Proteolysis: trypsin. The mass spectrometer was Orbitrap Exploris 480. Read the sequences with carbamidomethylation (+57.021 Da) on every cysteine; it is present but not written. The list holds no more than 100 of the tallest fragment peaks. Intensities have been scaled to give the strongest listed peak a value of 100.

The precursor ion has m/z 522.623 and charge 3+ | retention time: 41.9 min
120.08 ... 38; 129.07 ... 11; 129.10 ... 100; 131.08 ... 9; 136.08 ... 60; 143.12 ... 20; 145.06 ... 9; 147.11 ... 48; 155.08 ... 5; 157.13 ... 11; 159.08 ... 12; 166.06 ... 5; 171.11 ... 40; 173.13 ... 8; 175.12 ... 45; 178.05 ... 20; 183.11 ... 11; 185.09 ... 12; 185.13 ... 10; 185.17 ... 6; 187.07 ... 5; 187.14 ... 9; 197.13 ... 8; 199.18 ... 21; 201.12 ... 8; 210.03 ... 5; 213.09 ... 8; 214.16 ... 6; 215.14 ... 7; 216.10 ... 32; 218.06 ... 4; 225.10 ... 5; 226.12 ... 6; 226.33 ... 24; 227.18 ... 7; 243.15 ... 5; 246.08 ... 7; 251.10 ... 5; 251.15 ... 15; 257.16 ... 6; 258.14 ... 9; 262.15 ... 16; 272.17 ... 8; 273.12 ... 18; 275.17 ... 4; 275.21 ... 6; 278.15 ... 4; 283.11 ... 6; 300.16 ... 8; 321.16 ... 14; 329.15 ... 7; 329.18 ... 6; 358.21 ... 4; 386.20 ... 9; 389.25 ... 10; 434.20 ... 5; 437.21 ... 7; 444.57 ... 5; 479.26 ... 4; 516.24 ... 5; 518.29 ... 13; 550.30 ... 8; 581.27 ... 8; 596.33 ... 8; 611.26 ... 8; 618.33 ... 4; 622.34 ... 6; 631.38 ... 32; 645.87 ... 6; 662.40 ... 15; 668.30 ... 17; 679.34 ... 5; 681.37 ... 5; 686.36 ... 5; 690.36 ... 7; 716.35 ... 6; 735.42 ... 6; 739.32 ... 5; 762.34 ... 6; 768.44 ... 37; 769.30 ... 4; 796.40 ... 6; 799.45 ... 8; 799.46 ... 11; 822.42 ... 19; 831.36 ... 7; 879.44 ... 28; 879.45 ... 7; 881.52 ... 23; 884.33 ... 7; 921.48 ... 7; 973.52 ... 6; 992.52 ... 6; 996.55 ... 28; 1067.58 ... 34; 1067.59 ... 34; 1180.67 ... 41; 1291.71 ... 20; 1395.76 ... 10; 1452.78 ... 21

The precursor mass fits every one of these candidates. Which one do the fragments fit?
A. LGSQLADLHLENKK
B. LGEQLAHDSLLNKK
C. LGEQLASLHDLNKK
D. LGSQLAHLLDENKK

A. Matched fragment ions of the b and y series: 15 for A, 7 for B, 7 for C and 12 for D.

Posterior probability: 0.90
Peak annotations:
y1: 147.11
y2: 275.21
y3: 389.25
y4: 518.29
y5: 631.38
y6: 768.44
y7: 881.52
y8: 996.55
y9: 1067.58
y10: 1180.67
y12: 1395.76
y13: 1452.78
b2: 171.11
b3: 258.14
b4: 386.20
y1-18: 129.10
y11-17: 1291.71
y11-18^2+: 645.87
a2: 143.12
a4: 358.21
int(GSQ): 273.12
int(LAD): 300.16
int(SQL): 329.18
int(ADLH): 437.21
int(DLHL): 479.26